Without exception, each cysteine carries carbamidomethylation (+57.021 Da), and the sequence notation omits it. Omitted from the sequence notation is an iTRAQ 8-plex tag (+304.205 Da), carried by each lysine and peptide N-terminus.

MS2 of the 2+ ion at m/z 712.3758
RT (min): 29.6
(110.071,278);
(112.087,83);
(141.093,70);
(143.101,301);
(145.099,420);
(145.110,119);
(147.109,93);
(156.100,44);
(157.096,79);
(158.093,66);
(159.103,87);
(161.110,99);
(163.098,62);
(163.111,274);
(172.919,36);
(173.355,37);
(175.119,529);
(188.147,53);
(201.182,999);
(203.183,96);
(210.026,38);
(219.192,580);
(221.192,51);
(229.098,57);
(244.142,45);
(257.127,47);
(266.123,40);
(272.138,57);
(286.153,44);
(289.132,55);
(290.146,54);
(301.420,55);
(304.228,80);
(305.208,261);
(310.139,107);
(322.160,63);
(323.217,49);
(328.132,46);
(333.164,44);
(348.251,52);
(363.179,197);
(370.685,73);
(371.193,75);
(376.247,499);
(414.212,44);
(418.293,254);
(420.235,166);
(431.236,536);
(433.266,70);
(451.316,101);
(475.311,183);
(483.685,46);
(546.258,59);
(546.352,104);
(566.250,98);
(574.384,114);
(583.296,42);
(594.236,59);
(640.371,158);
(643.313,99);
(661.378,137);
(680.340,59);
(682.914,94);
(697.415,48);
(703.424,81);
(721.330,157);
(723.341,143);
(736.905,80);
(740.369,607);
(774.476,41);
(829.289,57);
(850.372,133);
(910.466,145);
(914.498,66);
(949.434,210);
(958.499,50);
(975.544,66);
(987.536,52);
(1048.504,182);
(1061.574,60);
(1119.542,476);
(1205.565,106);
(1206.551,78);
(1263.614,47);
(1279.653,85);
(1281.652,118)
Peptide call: AVVEATGEGMR
Probability correct: 0.99
Molecular formula: C52[13C]7H102N17[15N]O20S | Theoretical neutral mass: 1422.7444 Da | Error: -5.1 ppm | Cleavages seen: 7 of 10 | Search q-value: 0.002
Fragment matches: y1 (175.119); y3 (363.179); y7 (721.330); y8 (850.372); y9 (949.434); y10 (1048.504); b1 (376.247); b2 (475.311); b3 (574.384); b4 (703.424); b5 (774.476); b8 (1061.574); y1-NH3 (158.093); y2-NH3 (289.132); y5-H2O++ (266.123); a1 (348.251); R-NH3 immonium (112.087)

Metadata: organism=Penaeus vannamei. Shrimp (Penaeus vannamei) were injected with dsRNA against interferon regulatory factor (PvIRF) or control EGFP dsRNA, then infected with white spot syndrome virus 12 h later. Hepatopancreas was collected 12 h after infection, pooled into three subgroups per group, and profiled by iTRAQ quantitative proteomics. The sample: material: hepatopancreas; treatment: white spot syndrome virus infection; time: 12 h post infection. enzyme=trypsin. Run on Q Exactive HF.